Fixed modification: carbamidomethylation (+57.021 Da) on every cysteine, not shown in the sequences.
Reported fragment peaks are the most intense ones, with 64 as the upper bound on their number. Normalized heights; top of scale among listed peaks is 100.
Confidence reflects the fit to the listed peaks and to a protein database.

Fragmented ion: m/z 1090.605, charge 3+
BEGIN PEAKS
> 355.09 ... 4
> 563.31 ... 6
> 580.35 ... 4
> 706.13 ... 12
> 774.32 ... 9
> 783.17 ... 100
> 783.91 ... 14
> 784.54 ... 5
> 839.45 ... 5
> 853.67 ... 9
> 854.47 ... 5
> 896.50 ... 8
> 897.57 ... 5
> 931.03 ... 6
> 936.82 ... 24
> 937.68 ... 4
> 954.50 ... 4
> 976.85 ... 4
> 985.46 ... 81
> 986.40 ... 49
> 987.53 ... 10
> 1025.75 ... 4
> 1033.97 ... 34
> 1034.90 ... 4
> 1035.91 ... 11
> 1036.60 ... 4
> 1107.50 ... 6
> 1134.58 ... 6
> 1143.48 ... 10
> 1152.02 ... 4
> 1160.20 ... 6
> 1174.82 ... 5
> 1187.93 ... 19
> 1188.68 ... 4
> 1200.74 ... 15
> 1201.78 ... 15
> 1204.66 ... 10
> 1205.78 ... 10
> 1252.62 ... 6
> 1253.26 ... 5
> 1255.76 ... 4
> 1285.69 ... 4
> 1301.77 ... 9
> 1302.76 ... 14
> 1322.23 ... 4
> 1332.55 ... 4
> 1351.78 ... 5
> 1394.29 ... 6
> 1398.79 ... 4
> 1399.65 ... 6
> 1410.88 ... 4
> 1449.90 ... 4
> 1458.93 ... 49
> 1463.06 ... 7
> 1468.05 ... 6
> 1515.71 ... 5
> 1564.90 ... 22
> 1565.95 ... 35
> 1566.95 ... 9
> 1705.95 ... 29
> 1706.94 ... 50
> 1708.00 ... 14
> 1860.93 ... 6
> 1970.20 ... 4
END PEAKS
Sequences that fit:
- KLLPWEEGPGPPPPPLPGPLSQPQASALATVK (prob. 90%)
Modifications: none; Theoretical neutral mass: 3268.7860 Da; Bond coverage: 11 of 31; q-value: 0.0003; Stretches of unproven order: K1-E7, G8-G10, P17-G18, P19-L20, S21-Q22, P23-Q24, A25-K32
Interpreted peaks: y12 (1200.74), y14 (1410.88), y14^2 (706.13), y16 (1564.90), y16^2 (783.17), y17^2 (839.45), y19^2 (936.82), y21^2 (1033.97), y25^2 (1187.93), b7 (896.50), b10 (1107.50), b11 (1204.66), b12 (1301.77), b13 (1398.79), b16 (1705.95), b16^2 (853.67), b20^2 (1035.91), b22^2 (1143.48), b24^2 (1255.76), y16-H2O^2 or y16-NH3^2 (774.32), y10 or y20^2 (985.46), b7 M+1 (897.57), y12 M+1 (1201.78)

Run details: Organisms in this study: Mus musculus and Rattus norvegicus. Conditions of this sample: material: brain membrane fraction; treatment: affinity purification with anti-CAC1E; method: Orbitrap Elite, CID top10. Digestion: trypsin. MS/MS fragmentation: CID. The fragment scans are low resolution (about ±0.5 m/z).